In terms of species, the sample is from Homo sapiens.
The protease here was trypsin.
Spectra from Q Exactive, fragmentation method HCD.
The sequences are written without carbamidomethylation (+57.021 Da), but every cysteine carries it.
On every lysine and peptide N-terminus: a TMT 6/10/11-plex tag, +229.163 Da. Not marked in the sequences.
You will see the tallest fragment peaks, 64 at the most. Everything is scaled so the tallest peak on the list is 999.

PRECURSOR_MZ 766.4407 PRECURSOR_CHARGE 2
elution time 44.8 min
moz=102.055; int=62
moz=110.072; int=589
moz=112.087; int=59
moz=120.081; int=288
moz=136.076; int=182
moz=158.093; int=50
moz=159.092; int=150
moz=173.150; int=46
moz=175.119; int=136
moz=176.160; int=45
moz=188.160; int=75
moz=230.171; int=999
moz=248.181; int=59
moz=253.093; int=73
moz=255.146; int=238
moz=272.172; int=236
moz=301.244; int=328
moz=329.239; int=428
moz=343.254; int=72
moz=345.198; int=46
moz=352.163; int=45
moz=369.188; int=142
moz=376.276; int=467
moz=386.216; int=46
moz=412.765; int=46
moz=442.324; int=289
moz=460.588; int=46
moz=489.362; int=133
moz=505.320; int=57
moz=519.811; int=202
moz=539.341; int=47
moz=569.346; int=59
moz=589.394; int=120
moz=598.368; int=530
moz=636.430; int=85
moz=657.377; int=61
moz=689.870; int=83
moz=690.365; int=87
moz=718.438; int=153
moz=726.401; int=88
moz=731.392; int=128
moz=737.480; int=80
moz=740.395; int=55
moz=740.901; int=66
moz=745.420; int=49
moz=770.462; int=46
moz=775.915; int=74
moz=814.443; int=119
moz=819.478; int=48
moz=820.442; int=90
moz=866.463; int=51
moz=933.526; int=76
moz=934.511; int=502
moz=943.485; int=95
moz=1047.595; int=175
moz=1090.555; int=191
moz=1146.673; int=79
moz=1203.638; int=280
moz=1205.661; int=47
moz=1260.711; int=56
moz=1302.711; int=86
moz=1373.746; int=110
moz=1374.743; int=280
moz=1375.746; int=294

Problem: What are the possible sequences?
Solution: VLFETDLVNPR - confident, 99%

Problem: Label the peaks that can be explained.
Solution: 230.171 tag ion; 598.368 y_5; 934.511 b_6; 329.239 b_1; 301.244 a_1; 442.324 b_2; 120.081 immonium F; 1203.638 y_10; 255.146 y_2-NH3; 272.172 y_2; 1090.555 y_9; 1047.595 b_7; 718.438 b_4; 369.188 y_3-NH3; 175.119 y_1; 589.394 b_3; 814.443 y_7; 943.485 y_8; 1146.673 b_8; 102.055 immonium E; 112.087 immonium R-NH3; 1260.711 b_9; 158.093 y_1-NH3; 819.478 b_5; 386.216 y_3